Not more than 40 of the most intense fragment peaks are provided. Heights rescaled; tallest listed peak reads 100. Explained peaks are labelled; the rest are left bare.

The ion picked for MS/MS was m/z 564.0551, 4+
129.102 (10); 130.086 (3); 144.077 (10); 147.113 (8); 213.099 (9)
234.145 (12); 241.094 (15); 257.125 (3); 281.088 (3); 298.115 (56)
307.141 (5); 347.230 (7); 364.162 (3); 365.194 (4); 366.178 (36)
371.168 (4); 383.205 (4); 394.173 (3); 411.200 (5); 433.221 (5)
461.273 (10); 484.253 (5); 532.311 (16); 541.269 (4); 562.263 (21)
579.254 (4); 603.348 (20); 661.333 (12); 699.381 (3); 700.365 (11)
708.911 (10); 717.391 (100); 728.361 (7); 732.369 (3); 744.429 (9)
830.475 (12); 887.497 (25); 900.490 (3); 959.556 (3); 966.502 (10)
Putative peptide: no peptide assigned

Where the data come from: The biological material was derived from Borreliella burgdorferi. Sample details: run type: fraction series; strain: B31-5A4; extract: total proteome, high pH reversed-phase fractionation; fraction: fraction 13.